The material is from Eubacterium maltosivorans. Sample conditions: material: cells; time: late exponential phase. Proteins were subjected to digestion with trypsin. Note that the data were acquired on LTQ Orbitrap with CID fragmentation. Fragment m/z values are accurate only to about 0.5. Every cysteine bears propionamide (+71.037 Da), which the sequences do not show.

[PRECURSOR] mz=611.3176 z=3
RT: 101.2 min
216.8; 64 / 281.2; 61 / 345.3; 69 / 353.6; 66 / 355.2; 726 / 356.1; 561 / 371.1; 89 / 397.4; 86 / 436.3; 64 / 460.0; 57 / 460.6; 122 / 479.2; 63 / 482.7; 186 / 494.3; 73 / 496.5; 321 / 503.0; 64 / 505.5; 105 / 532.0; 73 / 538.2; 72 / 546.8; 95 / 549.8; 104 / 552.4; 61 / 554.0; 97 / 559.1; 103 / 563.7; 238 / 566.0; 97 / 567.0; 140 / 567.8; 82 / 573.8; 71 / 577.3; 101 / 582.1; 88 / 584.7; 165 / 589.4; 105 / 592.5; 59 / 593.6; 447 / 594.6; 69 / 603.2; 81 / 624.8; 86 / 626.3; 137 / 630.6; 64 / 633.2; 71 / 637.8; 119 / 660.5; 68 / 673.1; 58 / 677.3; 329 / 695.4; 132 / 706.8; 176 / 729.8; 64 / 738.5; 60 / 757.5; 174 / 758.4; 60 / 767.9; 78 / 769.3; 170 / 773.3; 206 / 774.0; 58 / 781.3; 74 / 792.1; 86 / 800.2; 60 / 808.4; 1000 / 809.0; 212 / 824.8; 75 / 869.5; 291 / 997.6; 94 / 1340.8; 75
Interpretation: SEYVLDKQYFVDVVK - confident, 99%
Formula: C86H130N18O26 | Theoretical neutral mass: 1830.9404 Da | Share of listed intensity explained: 28% | Observed mass: 1830.931 Da | Residues whose order the peaks leave open: S1-E2, Y3-V4, D6-K7, Y9-F10, V11-D12, V13-K15
Annotation:
345.3 → y3
479.2 → b4
482.7 → b8^2
559.1 → y5
563.7 → y9^2 or b9^2
592.5 → b5
637.8 → b10^2
677.3 → y11^2
808.4 → y13^2
869.5 → y7
997.6 → y8